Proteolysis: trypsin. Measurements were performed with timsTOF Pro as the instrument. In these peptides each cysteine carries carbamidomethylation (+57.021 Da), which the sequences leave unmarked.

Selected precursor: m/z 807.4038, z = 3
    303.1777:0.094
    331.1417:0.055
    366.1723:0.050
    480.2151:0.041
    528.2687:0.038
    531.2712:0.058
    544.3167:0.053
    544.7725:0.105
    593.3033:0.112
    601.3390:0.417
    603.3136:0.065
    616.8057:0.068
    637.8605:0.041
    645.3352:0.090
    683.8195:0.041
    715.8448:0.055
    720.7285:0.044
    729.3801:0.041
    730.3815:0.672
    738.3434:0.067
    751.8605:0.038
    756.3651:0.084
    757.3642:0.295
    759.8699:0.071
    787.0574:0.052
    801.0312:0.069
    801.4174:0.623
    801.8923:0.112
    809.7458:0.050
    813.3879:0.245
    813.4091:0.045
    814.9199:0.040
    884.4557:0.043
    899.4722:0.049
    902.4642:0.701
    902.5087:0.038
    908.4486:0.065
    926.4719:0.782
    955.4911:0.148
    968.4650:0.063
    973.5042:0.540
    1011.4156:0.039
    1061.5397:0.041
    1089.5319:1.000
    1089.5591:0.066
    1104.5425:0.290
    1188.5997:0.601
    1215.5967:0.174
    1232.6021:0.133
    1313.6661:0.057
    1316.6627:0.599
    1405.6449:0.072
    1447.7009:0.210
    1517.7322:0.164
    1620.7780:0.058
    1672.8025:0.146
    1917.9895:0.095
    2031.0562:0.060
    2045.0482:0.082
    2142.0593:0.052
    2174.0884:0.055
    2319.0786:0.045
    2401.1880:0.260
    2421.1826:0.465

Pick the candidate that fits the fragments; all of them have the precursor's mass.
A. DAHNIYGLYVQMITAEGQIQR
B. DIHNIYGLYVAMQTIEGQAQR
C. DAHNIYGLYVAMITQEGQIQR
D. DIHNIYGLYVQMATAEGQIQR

Answer: D (DIHNIYGLYVQMATAEGQIQR).

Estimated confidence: confident, 99%
Assigned peaks: 303.1777 [y2+], 331.1417 [int. QMA], 366.1723 [b3+], 480.2151 [b4+], 544.3167 [y4+], 593.3033 [b5+], 601.3390 [y5+], 616.8057 [y11++], 715.8448 [b12-NH3++], 730.3815 [y6+], 756.3651 [b6+], 759.8699 [b13++], 801.4174 [y7+], 813.3879 [b7+], 884.4557 [y8-H2O+], 902.4642 [y8+], 908.4486 [b8-H2O+], 926.4719 [b8+], 955.4911 [y9-H2O+], 973.5042 [y9+], 1061.5397 [a9+], 1089.5319 [b9+], 1104.5425 [y10+], 1188.5997 [b10+], 1232.6021 [y11+], 1313.6661 [y12-H2O+], 1316.6627 [b11+], 1447.7009 [b12+], 1672.8025 [b15-H2O+], 2174.0884 [y19-H2O+]